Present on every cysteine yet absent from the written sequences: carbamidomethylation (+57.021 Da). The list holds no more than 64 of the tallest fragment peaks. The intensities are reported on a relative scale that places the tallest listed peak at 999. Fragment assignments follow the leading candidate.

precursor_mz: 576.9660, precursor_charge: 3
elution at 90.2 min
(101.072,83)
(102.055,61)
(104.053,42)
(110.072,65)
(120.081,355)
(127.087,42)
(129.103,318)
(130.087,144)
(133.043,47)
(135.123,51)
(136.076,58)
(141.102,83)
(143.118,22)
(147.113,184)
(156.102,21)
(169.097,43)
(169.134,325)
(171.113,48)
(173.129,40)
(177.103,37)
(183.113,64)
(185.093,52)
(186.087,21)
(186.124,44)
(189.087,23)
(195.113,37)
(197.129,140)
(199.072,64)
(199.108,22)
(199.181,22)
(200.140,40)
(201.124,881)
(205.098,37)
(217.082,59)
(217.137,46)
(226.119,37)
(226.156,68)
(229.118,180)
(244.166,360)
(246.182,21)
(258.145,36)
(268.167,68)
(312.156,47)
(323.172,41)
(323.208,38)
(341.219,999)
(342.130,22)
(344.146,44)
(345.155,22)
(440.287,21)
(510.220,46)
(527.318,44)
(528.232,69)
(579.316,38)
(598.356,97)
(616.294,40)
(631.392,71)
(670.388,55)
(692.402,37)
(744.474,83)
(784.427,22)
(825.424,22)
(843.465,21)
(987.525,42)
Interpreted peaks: y1 = 147.113, y2 = 244.166, y3 = 341.219, y3(2+) = 171.113, y4 = 440.287, y5 = 527.318, y6 = 598.356, y10 = 987.525, b2 = 229.118, b3 = 344.146, y1-H2O = 129.103, y1-NH3 = 130.087, y2-H2O = 226.156, y3-H2O = 323.208, b5-H2O = 528.232, a2 = 201.124, PV-CO internal = 169.134, GF-CO internal = 177.103, AN internal = 186.087, DT-CO internal = 189.087, PP internal = 195.113, PV internal = 197.129, DT-H2O internal = 199.072, TP internal = 199.108, GF internal = 205.098, DT internal = 217.082, ASV internal = 258.145, PVA internal = 268.167, immonium F = 120.081
Call: DLDTTPVANGFASVPPK
Probability correct: 99%
Other candidates: none
Modifications: none | Elemental formula: C77H121N19O26 | Share of listed intensity explained: 75% | Cleavages seen: 9 of 16 | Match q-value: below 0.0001 | Species: Mus musculus | Measured neutral mass: 1727.876 Da | Residues whose order the peaks leave open: D1-L2, T4-V7, A8-F11

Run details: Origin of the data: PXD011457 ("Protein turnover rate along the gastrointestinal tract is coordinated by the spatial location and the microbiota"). Species of origin: Mus musculus. The sample: fraction: SAX fraction pH 11. The peptides result from digestion with trypsin. The peptide ions were fragmented by HCD.